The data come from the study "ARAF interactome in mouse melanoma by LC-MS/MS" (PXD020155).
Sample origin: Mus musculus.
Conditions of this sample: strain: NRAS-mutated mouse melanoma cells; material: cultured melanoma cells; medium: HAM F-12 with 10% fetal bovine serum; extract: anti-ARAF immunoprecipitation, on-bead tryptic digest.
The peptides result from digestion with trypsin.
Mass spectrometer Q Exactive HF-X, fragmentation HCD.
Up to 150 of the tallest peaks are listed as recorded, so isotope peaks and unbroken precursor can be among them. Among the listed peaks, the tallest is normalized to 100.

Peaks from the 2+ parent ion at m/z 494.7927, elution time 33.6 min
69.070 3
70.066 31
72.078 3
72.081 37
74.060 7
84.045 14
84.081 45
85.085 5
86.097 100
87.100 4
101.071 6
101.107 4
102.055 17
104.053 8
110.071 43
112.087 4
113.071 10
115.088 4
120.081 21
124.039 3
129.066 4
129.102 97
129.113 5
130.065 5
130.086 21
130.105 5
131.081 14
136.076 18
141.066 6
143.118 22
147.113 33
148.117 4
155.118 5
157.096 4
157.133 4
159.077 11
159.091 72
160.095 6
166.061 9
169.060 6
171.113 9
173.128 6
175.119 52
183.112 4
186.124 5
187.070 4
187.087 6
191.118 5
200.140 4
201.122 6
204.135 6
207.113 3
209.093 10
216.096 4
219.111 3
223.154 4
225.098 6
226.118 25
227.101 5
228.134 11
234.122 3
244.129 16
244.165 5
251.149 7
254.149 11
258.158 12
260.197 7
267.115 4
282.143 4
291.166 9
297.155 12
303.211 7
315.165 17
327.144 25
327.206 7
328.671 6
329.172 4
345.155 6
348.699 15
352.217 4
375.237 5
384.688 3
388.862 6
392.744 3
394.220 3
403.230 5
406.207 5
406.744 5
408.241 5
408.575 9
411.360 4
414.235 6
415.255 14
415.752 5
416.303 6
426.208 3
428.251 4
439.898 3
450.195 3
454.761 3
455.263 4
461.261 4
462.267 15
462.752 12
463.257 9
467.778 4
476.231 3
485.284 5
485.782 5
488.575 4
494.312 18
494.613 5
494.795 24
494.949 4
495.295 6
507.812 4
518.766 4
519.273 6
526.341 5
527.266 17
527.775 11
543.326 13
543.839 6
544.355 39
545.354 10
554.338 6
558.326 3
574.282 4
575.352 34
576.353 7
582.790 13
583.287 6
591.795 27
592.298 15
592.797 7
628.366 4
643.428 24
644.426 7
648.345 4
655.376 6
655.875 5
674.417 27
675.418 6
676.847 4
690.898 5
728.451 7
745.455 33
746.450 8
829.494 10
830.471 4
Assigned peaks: 175.119 y1 +R, 375.237 y3 +SL, 462.267 y4 +S, 575.352 y5 +L, 674.417 y6 +V, 745.455 y7 +A, 244.129 b2 +DK, 315.165 b3 +A, 414.235 b4 +V, 558.326 y5-NH3, 226.118 b2-H2O, 227.101 b2-NH3, 297.155 b3-H2O, 494.795 parent^2, 72.081 immonium V, 84.081 immonium K-NH3, 86.097 immonium L/I, 101.107 immonium K, 112.087 immonium R-NH3, 129.113 immonium R, 85.085 immonium K-NH3 M+1, 87.100 immonium L/I M+1, 495.295 parent^2 M+1, 576.353 y5 M+1, 675.418 y6 M+1
Likeliest peptide: DKAVLSSLR
Probability correct: 99%
Lower-ranked matches: none close
Molecular formula: C42H77N13O14
Precursor mass error: -0.5 ppm
Share of listed intensity explained: 29%
Cleavages seen: 6 of 8